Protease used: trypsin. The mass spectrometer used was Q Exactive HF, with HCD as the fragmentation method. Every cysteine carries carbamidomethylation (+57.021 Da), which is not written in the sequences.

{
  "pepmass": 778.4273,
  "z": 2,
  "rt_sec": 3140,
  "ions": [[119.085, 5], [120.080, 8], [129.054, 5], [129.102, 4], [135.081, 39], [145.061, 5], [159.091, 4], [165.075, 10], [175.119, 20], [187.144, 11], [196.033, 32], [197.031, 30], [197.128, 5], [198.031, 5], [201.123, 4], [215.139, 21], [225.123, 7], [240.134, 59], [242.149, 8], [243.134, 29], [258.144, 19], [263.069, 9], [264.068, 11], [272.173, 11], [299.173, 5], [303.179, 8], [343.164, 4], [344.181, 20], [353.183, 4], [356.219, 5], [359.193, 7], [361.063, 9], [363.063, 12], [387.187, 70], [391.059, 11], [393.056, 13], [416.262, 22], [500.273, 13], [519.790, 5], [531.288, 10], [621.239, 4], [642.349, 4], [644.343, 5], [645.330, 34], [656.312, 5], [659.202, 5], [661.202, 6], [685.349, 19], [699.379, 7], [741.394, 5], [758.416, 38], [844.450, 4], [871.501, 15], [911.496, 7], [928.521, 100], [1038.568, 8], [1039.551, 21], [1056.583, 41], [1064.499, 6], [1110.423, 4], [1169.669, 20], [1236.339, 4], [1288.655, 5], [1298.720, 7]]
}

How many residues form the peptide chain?
Peptide length = 13 residues.

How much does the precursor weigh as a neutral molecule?
From (m/z − 1.00728) × 2 we get 1554.840 Da.

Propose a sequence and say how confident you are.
{"[Carbamyl]-TLELQGLINDLQR": "probable, 90%"}

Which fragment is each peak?
b1	145.061
y1	175.119
int LE-CO	215.139
int LE-H2O	225.123
b2-H2O	240.134
int LQ	242.149
int LE	243.134
b2	258.144
int LQG	299.173
y2	303.179
int IND	343.164
int LEL	356.219
a3	359.193
b3	387.187
y3	416.262
b4	500.273
y9-H2O++	519.790
y4	531.288
y5	645.330
b6	685.349
y6-NH3	741.394
y6	758.416
y7	871.501
y8-NH3	911.496
y8	928.521
y9-H2O	1038.568
y9-NH3	1039.551
y9	1056.583
y10	1169.669
y11	1298.720

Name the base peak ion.
It is y8 at m/z 928.521: the last 8 residues (GLINDLQR), charge 1+.